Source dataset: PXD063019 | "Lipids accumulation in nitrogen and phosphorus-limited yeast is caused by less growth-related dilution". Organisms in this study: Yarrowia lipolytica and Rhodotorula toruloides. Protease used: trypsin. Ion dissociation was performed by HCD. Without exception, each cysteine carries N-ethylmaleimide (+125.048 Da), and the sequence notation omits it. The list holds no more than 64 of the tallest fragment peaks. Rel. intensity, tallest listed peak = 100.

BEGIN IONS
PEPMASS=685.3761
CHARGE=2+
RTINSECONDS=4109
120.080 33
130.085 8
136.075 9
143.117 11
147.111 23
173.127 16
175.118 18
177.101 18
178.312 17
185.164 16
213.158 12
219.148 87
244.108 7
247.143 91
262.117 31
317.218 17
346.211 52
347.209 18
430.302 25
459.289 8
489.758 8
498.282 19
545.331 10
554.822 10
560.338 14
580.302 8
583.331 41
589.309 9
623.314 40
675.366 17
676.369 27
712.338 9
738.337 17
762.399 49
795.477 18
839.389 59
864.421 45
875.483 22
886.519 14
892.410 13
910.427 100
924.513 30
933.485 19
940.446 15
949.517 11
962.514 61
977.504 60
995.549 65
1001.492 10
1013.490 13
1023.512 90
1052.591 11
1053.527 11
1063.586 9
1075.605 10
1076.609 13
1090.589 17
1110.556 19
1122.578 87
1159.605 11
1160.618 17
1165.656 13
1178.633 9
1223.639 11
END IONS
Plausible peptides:
1. GFGIAEHIDLGIK, probability 0.99
Chemical formula: C63H100N16O18; Bond coverage: 11 of 12; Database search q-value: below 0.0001; Precursor neutral mass: 1368.738 Da; Termini: one end was not made by the enzyme
Fragment ions: imm(F) at 120.080, y(1)-NH3 at 130.085, y(1) at 147.111, a(2) at 177.101, b(3)-H2O at 244.108, b(3) at 262.117, y(3) at 317.218, y(4) at 430.302, y(9)-NH3^2+ at 489.758, y(9)^2+ at 498.282, y(5) at 545.331, y(10)^2+ at 554.822, y(11)^2+ at 583.331, parent-H2O^2+ at 676.369, b(7) at 712.338, y(7) at 795.477, y(8) at 924.513, b(9) at 940.446, y(9) at 995.549, b(10) at 1053.527, b(11) at 1110.556, y(11) at 1165.656, b(12) at 1223.639